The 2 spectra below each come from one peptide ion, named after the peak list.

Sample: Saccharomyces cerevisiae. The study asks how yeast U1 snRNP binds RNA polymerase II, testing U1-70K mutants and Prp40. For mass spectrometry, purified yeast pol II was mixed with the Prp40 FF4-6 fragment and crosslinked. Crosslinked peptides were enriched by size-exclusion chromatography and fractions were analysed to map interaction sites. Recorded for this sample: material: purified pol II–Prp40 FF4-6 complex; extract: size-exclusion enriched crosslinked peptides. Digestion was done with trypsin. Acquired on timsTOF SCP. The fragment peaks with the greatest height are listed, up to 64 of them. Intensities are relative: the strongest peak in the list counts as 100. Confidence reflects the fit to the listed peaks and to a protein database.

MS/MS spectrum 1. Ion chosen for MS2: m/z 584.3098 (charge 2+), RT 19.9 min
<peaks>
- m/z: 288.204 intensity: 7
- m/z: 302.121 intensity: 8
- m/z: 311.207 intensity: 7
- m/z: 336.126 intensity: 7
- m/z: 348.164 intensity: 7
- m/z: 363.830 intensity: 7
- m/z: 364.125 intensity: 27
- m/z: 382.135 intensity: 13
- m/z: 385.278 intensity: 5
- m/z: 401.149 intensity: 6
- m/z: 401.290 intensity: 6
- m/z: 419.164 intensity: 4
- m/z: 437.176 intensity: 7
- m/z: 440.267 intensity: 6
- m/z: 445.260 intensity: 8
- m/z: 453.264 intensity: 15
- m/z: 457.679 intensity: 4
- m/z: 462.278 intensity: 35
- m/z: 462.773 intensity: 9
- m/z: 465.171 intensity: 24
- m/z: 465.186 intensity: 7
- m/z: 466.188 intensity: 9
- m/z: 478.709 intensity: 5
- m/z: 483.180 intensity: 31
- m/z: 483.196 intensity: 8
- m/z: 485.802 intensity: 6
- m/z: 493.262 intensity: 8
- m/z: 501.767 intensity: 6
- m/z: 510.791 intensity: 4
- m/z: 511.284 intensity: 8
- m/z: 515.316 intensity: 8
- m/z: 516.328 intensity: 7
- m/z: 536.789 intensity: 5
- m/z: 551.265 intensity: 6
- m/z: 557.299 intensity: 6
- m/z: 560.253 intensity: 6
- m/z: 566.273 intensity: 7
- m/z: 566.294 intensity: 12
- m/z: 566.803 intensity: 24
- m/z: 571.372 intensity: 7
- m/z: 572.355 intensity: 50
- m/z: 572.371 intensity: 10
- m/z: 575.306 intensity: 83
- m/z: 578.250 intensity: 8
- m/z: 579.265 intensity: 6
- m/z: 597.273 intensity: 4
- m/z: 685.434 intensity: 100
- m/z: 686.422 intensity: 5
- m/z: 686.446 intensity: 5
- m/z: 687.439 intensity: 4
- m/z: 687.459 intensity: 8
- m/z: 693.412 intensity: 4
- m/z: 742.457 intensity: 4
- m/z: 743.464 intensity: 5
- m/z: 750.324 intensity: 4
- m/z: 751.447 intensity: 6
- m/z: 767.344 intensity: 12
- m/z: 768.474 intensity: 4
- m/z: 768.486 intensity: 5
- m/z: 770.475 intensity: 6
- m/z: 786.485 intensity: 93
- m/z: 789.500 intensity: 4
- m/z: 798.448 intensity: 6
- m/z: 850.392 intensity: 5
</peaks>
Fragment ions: {"y2 +IR": 288.204, "y3 +L": 401.290, "y5 +GN": 572.355, "y6 +L": 685.434, "y7 +T": 786.485, "y8²⁺ +H": 462.278, "b3 +EDH": 382.135, "b4 +T": 483.180, "b7 +LGN": 767.344, "y7-H2O": 768.474, "y8-H2O²⁺": 453.264, "y9-H2O²⁺": 510.791, "y9-NH3²⁺": 511.284, "b3-H2O": 364.125, "b4-H2O": 465.171, "b5-H2O": 578.250, "prec-H2O²⁺": 575.306}
Assignment: EDHTLGNLIR (prob. 99%)
PTMs: none | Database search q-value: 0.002 | Protein match: DNA-directed RNA polymerase II subunit RPB11 (RPB11, P38902) | Protein's organism: Saccharomyces cerevisiae | Order not fixed by the main ion series: E1-D2, G6-N7, I9-R10

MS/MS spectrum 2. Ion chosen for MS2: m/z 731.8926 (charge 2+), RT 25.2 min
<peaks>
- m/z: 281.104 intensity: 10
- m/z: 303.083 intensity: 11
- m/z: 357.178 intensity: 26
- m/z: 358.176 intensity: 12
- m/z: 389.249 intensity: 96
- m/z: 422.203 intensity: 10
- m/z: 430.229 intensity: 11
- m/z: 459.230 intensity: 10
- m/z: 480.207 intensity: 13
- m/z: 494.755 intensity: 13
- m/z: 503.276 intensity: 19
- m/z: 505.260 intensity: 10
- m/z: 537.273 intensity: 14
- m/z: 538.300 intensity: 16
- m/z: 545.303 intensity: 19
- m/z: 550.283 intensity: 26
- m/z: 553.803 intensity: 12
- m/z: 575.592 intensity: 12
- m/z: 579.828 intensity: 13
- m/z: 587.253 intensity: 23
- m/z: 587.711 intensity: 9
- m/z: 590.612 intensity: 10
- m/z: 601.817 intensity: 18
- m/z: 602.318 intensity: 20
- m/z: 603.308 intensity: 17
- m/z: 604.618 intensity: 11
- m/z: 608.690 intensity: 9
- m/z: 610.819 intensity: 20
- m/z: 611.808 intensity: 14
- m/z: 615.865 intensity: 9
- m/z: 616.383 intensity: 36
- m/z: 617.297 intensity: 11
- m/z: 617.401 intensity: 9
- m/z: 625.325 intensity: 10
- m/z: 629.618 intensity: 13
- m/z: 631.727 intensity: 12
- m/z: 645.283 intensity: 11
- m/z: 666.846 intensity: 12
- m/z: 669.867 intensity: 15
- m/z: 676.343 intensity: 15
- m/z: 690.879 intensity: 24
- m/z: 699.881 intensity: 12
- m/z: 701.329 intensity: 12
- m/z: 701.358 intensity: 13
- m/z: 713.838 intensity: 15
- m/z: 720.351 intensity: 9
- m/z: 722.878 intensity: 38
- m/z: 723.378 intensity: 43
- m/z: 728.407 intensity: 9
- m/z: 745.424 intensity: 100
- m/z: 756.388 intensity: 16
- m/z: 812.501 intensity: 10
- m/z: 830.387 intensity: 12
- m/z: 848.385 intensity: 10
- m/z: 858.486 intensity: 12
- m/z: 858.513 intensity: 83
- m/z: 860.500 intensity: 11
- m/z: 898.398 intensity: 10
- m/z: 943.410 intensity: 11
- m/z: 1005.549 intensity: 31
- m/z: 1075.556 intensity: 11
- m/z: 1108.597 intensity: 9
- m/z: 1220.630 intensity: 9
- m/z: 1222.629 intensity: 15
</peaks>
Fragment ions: {"y3 +TLR": 389.249, "y5 +NI": 616.383, "y6 +E": 745.424, "y7 +L": 858.513, "y8 +M[Oxidation]": 1005.549, "y8²⁺": 503.276, "y9²⁺ +T": 553.803, "y10 +N": 1220.630, "y10²⁺": 610.819, "b3 +IEN": 357.178, "y6-NH3": 728.407, "y8-NH3²⁺": 494.755, "y10-H2O²⁺": 601.817, "b5-H2O": 587.253, "b6-NH3": 701.329, "b8-H2O": 943.410, "prec-CH4SO²⁺": 699.881, "prec-H2O²⁺": 722.878, "prec-NH3²⁺": 723.378, "y10-H2O²⁺ 13C": 602.318}
Assignment: IENTM[Oxidation]LENITLR (prob. 99%)
PTMs: oxidation on M5 | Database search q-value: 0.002 | Protein match: DNA-directed RNA polymerase II subunit RPB1 (RPO21, P04050) | Protein's organism: Saccharomyces cerevisiae | Order not fixed by the main ion series: I1-E2, N8-I9, T10-R12